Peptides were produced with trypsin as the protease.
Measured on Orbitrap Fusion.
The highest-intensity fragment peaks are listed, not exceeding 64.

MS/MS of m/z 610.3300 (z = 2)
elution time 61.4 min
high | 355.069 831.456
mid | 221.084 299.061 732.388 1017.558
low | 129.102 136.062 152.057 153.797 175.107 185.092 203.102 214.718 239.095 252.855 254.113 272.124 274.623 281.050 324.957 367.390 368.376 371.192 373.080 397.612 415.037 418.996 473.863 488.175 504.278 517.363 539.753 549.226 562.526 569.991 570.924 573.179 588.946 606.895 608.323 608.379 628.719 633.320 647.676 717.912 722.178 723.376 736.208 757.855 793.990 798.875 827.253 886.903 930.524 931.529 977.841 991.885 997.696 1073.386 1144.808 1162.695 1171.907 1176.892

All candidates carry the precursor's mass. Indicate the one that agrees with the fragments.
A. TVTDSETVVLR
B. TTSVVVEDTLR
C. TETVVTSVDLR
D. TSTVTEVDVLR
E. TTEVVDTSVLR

(B)
A count of matched b and y ions gives 0 for A, 7 for B, 0 for C, 2 for D and 2 for E.

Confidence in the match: 0.99
Labelled peaks: 175.107: a2, 185.092: b2-H2O, 203.102: b2, 272.124: b3-H2O, 371.192: b4-H2O, 504.278: y4, 633.320: y5, 732.388: y6, 831.456: y7, 930.524: y8, 1017.558: y9